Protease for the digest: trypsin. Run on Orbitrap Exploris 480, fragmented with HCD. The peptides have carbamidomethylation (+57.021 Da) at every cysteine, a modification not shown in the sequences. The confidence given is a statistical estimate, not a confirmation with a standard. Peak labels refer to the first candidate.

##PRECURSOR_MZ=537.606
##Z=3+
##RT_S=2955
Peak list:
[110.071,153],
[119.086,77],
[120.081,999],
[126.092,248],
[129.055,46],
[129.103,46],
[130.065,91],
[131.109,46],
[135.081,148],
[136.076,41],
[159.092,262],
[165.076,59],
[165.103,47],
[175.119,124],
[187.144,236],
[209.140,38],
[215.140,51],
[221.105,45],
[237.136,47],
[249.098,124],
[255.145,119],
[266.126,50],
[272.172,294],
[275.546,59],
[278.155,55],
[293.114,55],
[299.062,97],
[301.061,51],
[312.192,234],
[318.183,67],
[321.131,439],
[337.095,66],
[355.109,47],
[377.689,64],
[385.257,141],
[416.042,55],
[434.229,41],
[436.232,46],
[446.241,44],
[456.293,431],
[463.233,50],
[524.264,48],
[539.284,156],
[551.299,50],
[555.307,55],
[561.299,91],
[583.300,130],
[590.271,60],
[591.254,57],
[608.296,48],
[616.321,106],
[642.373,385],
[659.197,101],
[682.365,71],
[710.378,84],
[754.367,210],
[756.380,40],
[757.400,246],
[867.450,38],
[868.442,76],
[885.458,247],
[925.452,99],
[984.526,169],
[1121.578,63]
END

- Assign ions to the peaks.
  120.081 imm(F); 456.293 y4; 642.373 y5; 272.172 y2; 159.092 imm(W); 885.458 y7; 757.400 y6; 984.526 y8; 110.071 imm(H); 385.257 y3; 175.119 y1; 255.145 y2-NH3; 616.321 y10-H2O^2; 561.299 y9^2; 1121.578 y9; 266.126 QH internal; 237.136 HV internal; 434.229 y7-H2O^2; 867.450 y7-H2O; 209.140 HV-CO internal

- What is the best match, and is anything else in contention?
  FK[Malonyl]QHVQDWAIPR
Posterior probability: 0.99